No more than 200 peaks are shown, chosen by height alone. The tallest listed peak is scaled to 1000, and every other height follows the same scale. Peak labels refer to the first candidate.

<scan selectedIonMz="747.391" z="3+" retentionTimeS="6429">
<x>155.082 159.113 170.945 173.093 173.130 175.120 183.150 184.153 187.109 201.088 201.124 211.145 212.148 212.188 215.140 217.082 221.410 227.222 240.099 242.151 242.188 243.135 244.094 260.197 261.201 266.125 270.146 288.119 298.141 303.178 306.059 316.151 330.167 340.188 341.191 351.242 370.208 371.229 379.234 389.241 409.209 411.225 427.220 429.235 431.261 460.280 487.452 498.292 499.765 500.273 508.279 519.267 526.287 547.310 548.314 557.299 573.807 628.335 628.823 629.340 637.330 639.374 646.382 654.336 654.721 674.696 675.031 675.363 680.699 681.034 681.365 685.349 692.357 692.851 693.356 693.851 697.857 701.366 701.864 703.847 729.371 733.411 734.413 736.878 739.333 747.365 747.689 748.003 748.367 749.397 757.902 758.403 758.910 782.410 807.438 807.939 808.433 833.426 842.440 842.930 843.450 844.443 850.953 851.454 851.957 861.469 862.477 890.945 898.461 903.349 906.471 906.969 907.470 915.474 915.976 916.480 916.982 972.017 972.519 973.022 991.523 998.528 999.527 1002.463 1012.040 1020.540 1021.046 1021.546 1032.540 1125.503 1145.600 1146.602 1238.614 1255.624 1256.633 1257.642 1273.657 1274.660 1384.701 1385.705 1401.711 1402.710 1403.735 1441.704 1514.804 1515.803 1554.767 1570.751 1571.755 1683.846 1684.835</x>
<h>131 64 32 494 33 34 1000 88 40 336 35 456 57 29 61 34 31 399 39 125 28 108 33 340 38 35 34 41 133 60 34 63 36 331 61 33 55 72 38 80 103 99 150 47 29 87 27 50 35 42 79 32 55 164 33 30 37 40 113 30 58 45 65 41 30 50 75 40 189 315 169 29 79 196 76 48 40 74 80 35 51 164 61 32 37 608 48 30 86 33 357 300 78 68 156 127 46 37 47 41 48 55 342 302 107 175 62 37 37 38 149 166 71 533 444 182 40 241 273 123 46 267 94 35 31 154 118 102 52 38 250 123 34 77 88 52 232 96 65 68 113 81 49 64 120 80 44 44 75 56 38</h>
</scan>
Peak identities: 159.113 int SV-28 | 173.093 a2 | 183.150 int PL-28 | 184.153 int PL-28 isotope | 187.109 int SV | 201.088 b2 | 211.145 int PL | 212.148 int PL isotope | 215.140 int LE-28 | 217.082 int ES | 242.151 int LQ | 242.188 y2-18 | 243.135 int LE | 260.197 y2 | 261.201 y2 isotope | 266.125 int HQ | 270.146 a3 | 288.119 int SAE | 298.141 b3 | 316.151 int ESV | 330.167 int LES | 340.188 int EPL | 341.191 int EPL isotope | 370.208 int LQQ | 371.229 y3-18 | 389.241 y3 | 411.225 b4 | 427.220 int PLES | 429.235 int LESV | 460.280 y4 | 499.765 y9(2+) | 526.287 int PLESV | 547.310 y5 | 548.314 y5 isotope | 628.823 y11-17(2+) | 637.330 y11(2+) | 639.374 int PLESVL | 646.382 y6 | 680.699 y18(3+) | 681.034 y18(3+) isotope | 681.365 y18(3+) 2nd isotope | 692.357 y12-18(2+) | 692.851 y12-17(2+) | 693.356 y12-17(2+) isotope | 693.851 y12-17(2+) 2nd isotope | 701.366 y12(2+) | 701.864 y12(2+) isotope | 733.411 y7 | 734.413 y7 isotope | 749.397 y13-17(2+) | 757.902 y13(2+) | 758.403 y13(2+) isotope | 758.910 y13(2+) 2nd isotope | 807.438 y14(2+) | 807.939 y14(2+) isotope | 842.440 y15-17(2+) | 844.443 y8-17 | 850.953 y15(2+) | 851.454 y15(2+) isotope | 851.957 y15(2+) 2nd isotope | 861.469 y8 | 862.477 y8 isotope | 890.945 b16(2+) | 906.471 y16-18(2+) | 906.969 y16-18(2+) isotope | 907.470 y16-18(2+) 2nd isotope | 915.474 y16(2+) | 915.976 y16(2+) isotope | 916.480 y16(2+) 2nd isotope | 916.982 y16(2+) 3rd isotope | 972.017 y17(2+) | 972.519 y17(2+) isotope | 973.022 y17(2+) 2nd isotope | 998.528 y9 | 999.527 y9 isotope | 1012.040 y18-17(2+) | 1020.540 y18(2+) | 1021.046 y18(2+) isotope | 1021.546 y18(2+) 2nd isotope | 1145.600 y10 | 1146.602 y10 isotope | 1256.633 y11-17 | 1257.642 y11-17 isotope | 1273.657 y11 | 1274.660 y11 isotope | 1384.701 y12-17 | 1385.705 y12-17 isotope | 1401.711 y12 | 1402.710 y12 isotope | 1514.804 y13 | 1515.803 y13 isotope
Possible peptides:
- AEPLESVLQQFHQSVSAELK, 99%
Chemical formula: C99H158N26O33; Backbone bonds with an ion: 17 of 19; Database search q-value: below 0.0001; Source protein: Epithelial splicing regulatory protein 2 (esrp2, Q7ZVR8); Precursor neutral mass: 2239.151 Da; Order taken from the database: A1-E2, L19-K20

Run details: The sample originates from Danio rerio. Proteins were digested with trypsin. Fragmentation | HCD.